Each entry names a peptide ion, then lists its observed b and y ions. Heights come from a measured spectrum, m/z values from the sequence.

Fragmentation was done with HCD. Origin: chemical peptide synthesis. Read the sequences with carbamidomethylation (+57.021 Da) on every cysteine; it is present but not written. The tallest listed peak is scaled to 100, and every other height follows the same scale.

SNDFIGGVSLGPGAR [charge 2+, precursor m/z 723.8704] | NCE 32
175.119  5 y1
202.082  10 b2
317.109  44 b3
400.230  5 y4
457.252  12 y5
464.178  13 b4
570.336  5 y6
577.262  3 b5
657.368  21 y7
756.436  5 y8
813.458  18 y9
870.479  100 y10
983.563  34 y11
1130.632  7 y12
1245.659  5 y13

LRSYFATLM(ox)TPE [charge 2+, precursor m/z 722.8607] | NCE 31
148.060  2 y1
245.113  100 y2
270.192  1 b2
346.161  18 y3
420.224  1 b7^2
476.766  2 b8^2
493.196  1 y4
520.288  2 b4
550.284  2 b9^2
600.808  2 b10^2
667.356  5 b5
738.393  8 b6
839.441  11 b7
952.525  17 b8
1099.560  12 b9
1200.608  20 b10

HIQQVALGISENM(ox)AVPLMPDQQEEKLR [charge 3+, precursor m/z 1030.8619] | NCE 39
175.119  100 y1
251.150  44 b2
288.203  19 y2
379.209  13 b3
416.298  17 y3
424.243  23 b8^2
507.267  17 b4
523.267  13 y8^2
545.341  14 y4
606.336  24 b5
677.373  40 b6
790.457  30 b7
847.478  62 b8
930.500  55 y7
960.562  19 b9
1142.580  46 y9
1273.620  15 y10
1290.680  13 b12
1483.757  31 y12

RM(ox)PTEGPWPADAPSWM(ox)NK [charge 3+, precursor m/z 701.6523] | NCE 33
147.113  4 y1
261.156  10 y2
304.144  10 b2
341.155  5 y5^2
344.658  9 b6^2
389.681  12 y6^2
393.184  9 b7^2
408.191  16 y3
425.200  2 y7^2
486.224  8 b8^2
502.244  6 b4
534.750  10 b9^2
566.758  23 y10^2
594.270  10 y4
631.287  15 b5
663.301  1 b12^2
681.302  11 y5
688.308  100 b6
778.355  72 y6
849.392  25 y7
900.406  16 y16^2
964.419  26 y8
971.440  79 b8
1035.456  18 y9
1068.493  22 b9
1132.509  33 y10
1254.557  3 b11
1318.589  1 y11
1325.594  1 b12

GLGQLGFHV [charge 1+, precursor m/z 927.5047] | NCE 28
255.145  100 y2
356.193  11 b4
402.214  29 y3
459.235  67 y4
526.298  10 b6
572.319  31 y5
673.367  21 b7
757.399  28 y7
810.426  99 b8

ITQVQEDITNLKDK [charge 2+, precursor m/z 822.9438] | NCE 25
147.113  10 y1
215.139  16 b2
262.140  29 y2
343.198  58 b3
390.235  24 y3
442.266  41 b4
503.319  13 y4
570.325  18 b5
602.314  4 y10^2
617.362  14 y5
651.849  13 y11^2
699.367  10 b6
715.878  78 y12^2
718.409  34 y6
766.402  78 y13^2
831.493  30 y7
927.478  7 b8
946.520  42 y8
1028.526  3 b9
1075.563  63 y9
1142.569  6 b10
1203.622  100 y10
1255.653  9 b11
1302.690  61 y11
1430.749  13 y12
1498.775  4 b13
1531.796  4 y13

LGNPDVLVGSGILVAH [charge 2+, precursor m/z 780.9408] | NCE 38
156.077  100 y1
171.113  20 b2
227.114  87 y2
285.156  33 b3
326.182  42 y3
382.208  4 b4
439.266  28 y4
483.293  1 y10^2
497.235  10 b5
552.350  3 y5
596.304  10 b6
609.372  8 y6
696.404  7 y7
709.388  3 b7
753.425  32 y8
852.494  18 y9
965.578  12 y10
1064.646  4 y11
1179.673  2 y12
1276.726  3 y13

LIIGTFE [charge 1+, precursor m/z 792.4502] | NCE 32
148.060  8 y1
227.175  100 b2
295.129  99 y2
340.259  9 b3
396.177  14 y3
397.281  11 b4
453.198  7 y4
498.329  8 b5
566.282  33 y5
679.366  8 y6

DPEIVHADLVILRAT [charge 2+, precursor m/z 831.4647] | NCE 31
213.087  11 b2
342.130  87 b3
347.204  8 y3
455.214  45 b4
460.288  8 y4
554.282  22 b5
554.827  41 y10^2
573.372  14 y5
604.362  13 y11^2
660.904  14 y12^2
672.440  9 y6
691.341  12 b6
725.425  7 y13^2
736.417  6 b13^2
762.378  10 b7
771.936  4 b14^2
773.951  100 y14^2
785.524  22 y7
877.405  4 b8
900.551  26 y8
971.588  46 y9
990.489  3 b9
1089.557  4 b10
1108.647  67 y10
1202.642  2 b11
1207.716  39 y11
1320.800  7 y12
1449.842  3 y13

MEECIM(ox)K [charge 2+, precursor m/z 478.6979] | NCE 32
147.113  20 y1
261.090  73 b2
284.135  4 y4^2
294.148  71 y2
390.133  10 b3
407.232  27 y3
550.164  4 b4
567.263  41 y4
663.248  3 b5
696.305  100 y5
825.348  93 y6

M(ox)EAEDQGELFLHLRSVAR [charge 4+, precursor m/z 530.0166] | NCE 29
175.119  6 y1
277.085  11 b2
280.172  2 y7^3
317.866  2 y8^3
348.122  10 b3
351.224  4 y6^2
366.889  7 y9^3
404.584  12 y10^3
419.754  18 y7^2
432.257  1 y4
447.598  2 y11^3
466.605  8 y12^3
476.296  37 y8^2
477.165  9 b4
509.291  2 y13^3
547.634  3 y14^3
549.830  100 y9^2
590.648  2 y15^3
592.192  14 b5
606.372  95 y10^2
614.327  7 y16^3
670.893  24 y11^2
699.404  58 y12^2
720.250  3 b6
763.434  3 y13^2
777.272  7 b7
820.947  8 y14^2
906.315  7 b8
1019.399  1 b9

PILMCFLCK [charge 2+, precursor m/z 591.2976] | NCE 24
147.113  5 y1
211.144  49 b2
307.143  9 y2
324.228  20 b3
420.228  3 y3
455.269  5 b4
486.229  2 y7^2
567.296  6 y4
615.299  2 b5
727.327  18 y5
762.368  4 b6
858.367  38 y6
875.452  4 b7
971.451  100 y7
1035.482  3 b8
1084.535  13 y8